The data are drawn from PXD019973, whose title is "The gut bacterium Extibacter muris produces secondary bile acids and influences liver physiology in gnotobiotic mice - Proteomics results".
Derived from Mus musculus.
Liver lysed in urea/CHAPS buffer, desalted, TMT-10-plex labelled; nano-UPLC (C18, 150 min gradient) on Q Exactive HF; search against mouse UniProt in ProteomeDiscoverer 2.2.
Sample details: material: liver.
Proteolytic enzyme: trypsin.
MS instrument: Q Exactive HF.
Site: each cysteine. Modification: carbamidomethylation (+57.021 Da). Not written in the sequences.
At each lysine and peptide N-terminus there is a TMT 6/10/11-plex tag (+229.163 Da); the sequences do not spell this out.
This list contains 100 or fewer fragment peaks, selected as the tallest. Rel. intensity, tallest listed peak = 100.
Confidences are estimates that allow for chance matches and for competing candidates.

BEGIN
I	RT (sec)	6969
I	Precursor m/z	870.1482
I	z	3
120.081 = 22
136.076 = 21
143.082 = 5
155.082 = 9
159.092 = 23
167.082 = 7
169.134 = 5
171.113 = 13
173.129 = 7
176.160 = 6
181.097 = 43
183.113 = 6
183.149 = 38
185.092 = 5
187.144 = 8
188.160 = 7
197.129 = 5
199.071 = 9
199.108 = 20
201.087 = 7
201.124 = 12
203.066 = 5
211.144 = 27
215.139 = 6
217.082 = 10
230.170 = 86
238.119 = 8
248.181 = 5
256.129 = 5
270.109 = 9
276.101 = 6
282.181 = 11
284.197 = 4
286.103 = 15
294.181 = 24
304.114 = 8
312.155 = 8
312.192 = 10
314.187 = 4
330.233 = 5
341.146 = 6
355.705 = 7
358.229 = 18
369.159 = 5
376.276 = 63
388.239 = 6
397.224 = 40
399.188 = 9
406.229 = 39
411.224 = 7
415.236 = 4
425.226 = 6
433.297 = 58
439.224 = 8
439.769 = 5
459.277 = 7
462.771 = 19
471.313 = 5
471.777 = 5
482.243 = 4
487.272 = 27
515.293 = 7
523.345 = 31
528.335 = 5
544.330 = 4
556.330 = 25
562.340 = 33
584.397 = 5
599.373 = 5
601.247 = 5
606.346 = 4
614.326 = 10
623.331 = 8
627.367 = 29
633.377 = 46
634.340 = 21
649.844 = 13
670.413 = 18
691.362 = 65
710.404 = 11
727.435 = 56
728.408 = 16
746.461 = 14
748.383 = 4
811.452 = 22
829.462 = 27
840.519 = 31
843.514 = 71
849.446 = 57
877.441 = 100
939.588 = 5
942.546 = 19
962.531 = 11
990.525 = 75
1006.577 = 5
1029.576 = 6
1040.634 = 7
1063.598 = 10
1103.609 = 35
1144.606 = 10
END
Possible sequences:
#1 QEFGWIIPTLMGYPLAEGK: 99%
Mods: only the fixed ones
Elemental formula: C118[13C]8H192N24[15N]2O31S
Error: +2.0 ppm
Matched intensity: 61%
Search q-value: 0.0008
Taxon: Mus musculus
Residues whose order the peaks leave open: P8-M11
Peak annotations: 376.276 is y1 +K, 433.297 is y2 +G, 562.340 is y3 +E, 633.377 is y4 +A, 746.461 is y5 +L, 843.514 is y6 +P, 1006.577 is y7 +Y, 1063.598 is y8 +G, 358.229 is b1 +Q, 487.272 is b2 +E, 634.340 is b3 +F, 691.362 is b4 +G, 877.441 is b5 +W, 990.525 is b6 +I, 1103.609 is b7 +I, 544.330 is y3-H2O, 330.233 is a1, 459.277 is a2, 606.346 is a3, 849.446 is a5, 962.531 is a6, 171.113 is internal-PT-CO, 181.097 is internal-PT-H2O, 183.149 is internal-IP-CO, 187.144 is internal-TL-CO, 197.129 is internal-TL-H2O, 199.108 is internal-PT, 201.087 is internal-AE, 211.144 is internal-IP, 215.139 is internal-TL, 282.181 is internal-PLA, 294.181 is internal-IPT-H2O, 312.192 is internal-IPT, 411.224 is internal-PLAE, 120.081 is imm F, 136.076 is imm Y, 159.092 is imm W, 230.170 is tag ion